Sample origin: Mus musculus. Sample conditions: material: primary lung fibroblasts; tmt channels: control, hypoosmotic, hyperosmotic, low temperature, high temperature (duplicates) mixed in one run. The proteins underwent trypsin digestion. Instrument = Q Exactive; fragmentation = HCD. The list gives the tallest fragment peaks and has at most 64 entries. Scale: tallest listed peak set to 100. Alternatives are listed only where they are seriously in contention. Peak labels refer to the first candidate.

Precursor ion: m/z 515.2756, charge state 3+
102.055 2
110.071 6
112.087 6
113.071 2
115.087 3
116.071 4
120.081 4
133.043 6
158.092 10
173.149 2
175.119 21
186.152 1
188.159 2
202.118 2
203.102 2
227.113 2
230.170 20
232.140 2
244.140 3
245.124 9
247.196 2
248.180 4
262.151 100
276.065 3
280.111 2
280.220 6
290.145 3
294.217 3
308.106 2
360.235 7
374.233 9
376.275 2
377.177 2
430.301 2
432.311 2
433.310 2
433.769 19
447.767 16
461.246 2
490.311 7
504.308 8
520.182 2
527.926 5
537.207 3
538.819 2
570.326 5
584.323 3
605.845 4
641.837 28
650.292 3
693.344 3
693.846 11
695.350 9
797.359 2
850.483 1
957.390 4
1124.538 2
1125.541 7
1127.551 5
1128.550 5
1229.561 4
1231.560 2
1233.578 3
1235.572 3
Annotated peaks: 112.087 = R-NH3 immonium, 120.081 = F immonium, 133.043 = C(cam) immonium, 158.092 = y1-NH3+, 175.119 = y1+, 230.170 = whole tag, 244.140 = y2-H2O+, 245.124 = y2-NH3+, 262.151 = y2+, 276.065 = internal-C[+57.0215]D, 280.111 = internal-C[+57.0215]F-CO, 294.217 = b1++, 308.106 = internal-C[+57.0215]F, 374.233 = b2++, 377.177 = y3+, 447.767 = b3++, 504.308 = b4++, 520.182 = y4-NH3+, 537.207 = y4+, 584.323 = b5++, 641.837 = b6++, 650.292 = y5+, 797.359 = y6+, 957.390 = y7+
Leading candidate: [+229.1629]-K[+229.1629]C[+57.0215]FIC[+57.0215]DSR
P(correct): 50%
Could also be: [+229.1629]-K[+229.1629]C[+57.0215]FLC[+57.0215]DSR (confidence 50%)
The sequence fits with Ile and with Leu.
Neutral mass: 1542.805 Da